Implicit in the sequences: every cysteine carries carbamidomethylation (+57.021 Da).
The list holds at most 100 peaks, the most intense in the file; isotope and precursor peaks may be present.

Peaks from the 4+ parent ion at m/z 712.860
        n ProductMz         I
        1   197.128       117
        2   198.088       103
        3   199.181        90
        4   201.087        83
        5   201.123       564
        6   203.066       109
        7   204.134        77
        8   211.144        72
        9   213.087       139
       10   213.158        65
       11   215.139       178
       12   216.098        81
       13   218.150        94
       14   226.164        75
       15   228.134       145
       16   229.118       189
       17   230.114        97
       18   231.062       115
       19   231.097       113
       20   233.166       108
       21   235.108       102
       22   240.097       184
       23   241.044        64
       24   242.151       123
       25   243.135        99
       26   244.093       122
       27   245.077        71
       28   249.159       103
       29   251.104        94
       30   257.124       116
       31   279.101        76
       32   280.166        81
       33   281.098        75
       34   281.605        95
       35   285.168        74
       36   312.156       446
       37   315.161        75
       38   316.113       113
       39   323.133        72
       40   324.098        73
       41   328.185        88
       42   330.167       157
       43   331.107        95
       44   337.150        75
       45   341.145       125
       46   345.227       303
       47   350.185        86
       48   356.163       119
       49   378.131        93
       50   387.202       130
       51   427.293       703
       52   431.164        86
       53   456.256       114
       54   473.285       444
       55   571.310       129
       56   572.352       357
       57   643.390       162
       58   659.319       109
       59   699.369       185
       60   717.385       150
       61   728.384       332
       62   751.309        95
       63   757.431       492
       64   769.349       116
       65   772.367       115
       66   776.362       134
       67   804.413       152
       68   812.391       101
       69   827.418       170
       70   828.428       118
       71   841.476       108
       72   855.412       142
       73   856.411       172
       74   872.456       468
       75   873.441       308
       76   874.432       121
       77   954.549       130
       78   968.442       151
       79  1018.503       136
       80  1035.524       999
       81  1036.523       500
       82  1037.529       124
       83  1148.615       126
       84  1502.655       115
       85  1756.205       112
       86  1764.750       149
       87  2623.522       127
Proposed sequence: VTELQQQPLCTSVN[Deamidated]TIYDNAVQGLR
Probability: 0.65
Alternatives: VTELQQQPLCTSVNTIYDNAVQGLR with an M+1 precursor 0.30
The extra dalton could be deamidation or an isotope peak.
Protein: Leucine-rich repeat-containing protein 59 (LRRC59, Q96AG4)
Species: Homo sapiens
Precursor neutral mass: 2847.411 Da
Peak annotations (top candidate):
- y3+, 345.227
- y4+, 473.285
- y5+, 572.352
- y6+, 643.390
- y7+, 757.431
- y8+, 872.456
- y9+, 1035.524
- y10+, 1148.615
- b2+, 201.123
- b3+, 330.167
- b5+, 571.310
- b6+, 699.369
- b7+, 827.418
- y4-NH3+, 456.256
- y9-NH3+, 1018.503
- b3-H2O+, 312.156
- b7+ isotope, 828.428
- y9+ isotope, 1036.523
- y9+ 2nd isotope, 1037.529

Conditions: The sample derives from Homo sapiens. The sample: material: eutopic endometrial stromal cells; clinical group: control (no endometriosis); method: SILAC spike-in standard, Q Exactive LC-MS/MS. The sample was digested using trypsin. Precursor fragmentation: HCD.